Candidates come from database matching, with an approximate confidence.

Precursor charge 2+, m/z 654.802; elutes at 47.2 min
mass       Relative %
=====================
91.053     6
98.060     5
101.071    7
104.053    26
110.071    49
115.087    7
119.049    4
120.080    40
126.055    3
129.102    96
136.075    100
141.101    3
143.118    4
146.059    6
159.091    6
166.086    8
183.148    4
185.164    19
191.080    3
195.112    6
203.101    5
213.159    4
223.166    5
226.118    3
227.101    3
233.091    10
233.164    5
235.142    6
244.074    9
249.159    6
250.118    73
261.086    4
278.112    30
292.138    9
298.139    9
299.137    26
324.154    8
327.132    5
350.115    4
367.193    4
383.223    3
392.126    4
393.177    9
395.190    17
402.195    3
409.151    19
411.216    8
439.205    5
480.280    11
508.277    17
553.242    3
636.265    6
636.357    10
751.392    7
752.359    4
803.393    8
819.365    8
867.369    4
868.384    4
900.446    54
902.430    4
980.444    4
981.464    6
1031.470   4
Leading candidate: NYMPPEAIKDM (90%)
Mods: none; Calculated mass: 1307.5890 Da; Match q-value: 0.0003; Protein match: Dual specificity protein kinase TTK (TTK, P33981); Residues: 688-698; Protein's organism: Homo sapiens; Neutral mass: 1307.589 Da; Order not fixed by the main ion series: N1-Y2, P5-I8, K9-M11
Assigned peaks:
| m/z | ion |
|---|---|
| 136.075 | imm. Y |
| 250.118 | a(2) |
| 900.446 | y(8) |
| 278.112 | b(2) |
| 104.053 | imm. M |
| 409.151 | b(3) |
| 395.190 | internal-PPEA |
| 393.177 | y(3) |
| 298.139 | internal-PEA |
| 803.393 | y(7) |
| 324.154 | internal-PPE |
| 392.126 | b(3)-NH3 |
| 261.086 | b(2)-NH3 |
| 1031.470 | y(9) |
| 402.195 | y(7)^2 |

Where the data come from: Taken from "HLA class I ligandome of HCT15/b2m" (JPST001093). Taxon: Homo sapiens. Peptides analyzed as is, no protease digest. Spectra from Q Exactive.